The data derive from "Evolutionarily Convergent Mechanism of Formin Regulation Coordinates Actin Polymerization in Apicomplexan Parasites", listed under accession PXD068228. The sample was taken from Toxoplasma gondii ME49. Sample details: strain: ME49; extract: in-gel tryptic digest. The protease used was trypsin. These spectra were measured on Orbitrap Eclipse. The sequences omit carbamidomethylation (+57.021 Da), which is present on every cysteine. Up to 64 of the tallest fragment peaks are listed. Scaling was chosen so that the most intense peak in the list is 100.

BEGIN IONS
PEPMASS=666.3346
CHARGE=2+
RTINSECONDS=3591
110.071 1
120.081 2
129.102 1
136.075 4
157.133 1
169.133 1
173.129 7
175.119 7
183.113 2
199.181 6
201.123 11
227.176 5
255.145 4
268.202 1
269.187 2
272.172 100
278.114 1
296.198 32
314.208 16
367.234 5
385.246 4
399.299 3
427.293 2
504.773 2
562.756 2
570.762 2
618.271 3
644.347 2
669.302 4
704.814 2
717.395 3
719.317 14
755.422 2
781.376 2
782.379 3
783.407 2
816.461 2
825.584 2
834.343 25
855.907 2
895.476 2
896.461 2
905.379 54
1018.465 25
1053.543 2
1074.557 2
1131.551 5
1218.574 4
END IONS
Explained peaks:
| m/z | ion |
|---|---|
| 173.129 | a2 |
| 175.119 | y1 |
| 183.113 | b2-H2O |
| 199.181 | internal-LL-CO |
| 201.123 | b2 |
| 227.176 | internal-LL |
| 255.145 | y2-NH3 |
| 272.172 | y2 |
| 296.198 | b3-H2O |
| 314.208 | b3 |
| 385.246 | internal-SLLA |
| 399.299 | a4 |
| 427.293 | b4 |
| 618.271 | y5 |
| 719.317 | y6 |
| 834.343 | y7 |
| 905.379 | y8 |
| 1018.465 | y9 |
| 1131.551 | y10 |
| 1218.574 | y11 |
Proposed sequence: LSLLADTCADPR
Confidence: very strong
Chemical formula: C55H94N16O20S | Calculated mass: 1330.6551 Da | Precursor mass error: -0.3 ppm | From protein: Endoplasmic reticulum oxidoreductin, putative (TGME49_300380, S8G1J8) | Position in protein: 142-153 | Species: Toxoplasma gondii | Measured neutral mass: 1330.655 Da